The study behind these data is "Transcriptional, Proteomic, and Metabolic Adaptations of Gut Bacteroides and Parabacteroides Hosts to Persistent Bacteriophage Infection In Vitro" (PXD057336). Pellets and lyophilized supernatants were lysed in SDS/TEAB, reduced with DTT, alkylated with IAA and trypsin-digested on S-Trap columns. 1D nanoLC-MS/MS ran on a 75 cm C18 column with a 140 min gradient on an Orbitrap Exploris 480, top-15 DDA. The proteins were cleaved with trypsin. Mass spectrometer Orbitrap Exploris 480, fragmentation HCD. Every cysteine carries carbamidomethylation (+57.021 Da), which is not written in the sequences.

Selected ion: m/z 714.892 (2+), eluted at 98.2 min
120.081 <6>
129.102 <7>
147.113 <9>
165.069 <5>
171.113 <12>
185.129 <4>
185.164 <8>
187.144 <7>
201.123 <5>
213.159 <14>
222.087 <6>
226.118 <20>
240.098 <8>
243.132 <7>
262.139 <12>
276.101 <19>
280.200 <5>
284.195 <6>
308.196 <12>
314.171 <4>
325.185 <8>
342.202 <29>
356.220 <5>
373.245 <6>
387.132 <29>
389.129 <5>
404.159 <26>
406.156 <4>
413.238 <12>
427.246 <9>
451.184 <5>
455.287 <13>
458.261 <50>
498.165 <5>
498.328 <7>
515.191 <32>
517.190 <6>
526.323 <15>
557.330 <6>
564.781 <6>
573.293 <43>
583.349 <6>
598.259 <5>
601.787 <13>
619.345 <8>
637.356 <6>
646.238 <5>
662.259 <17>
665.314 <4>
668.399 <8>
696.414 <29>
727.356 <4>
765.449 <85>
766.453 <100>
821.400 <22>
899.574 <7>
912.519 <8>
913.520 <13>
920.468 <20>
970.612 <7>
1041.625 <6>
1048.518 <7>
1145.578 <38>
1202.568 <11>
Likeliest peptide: VAIPQVGVMDMLR
Conf.: confident, 99%
Could also be: none
Modifications: none | Molecular formula: C62H109N17O17S2 | Calculated mass: 1427.7629 Da | Bonds covered: 6 of 12 | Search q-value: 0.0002 | Residues whose order the peaks leave open: V1-A2, G7-V8, M9-R13
What each peak is:
171.113: b2+
284.195: b3+
564.781: y10-NH3++
573.293: y10++
665.314: y5+
821.400: y7+
920.468: y8+
1048.518: y9+
1145.578: y10+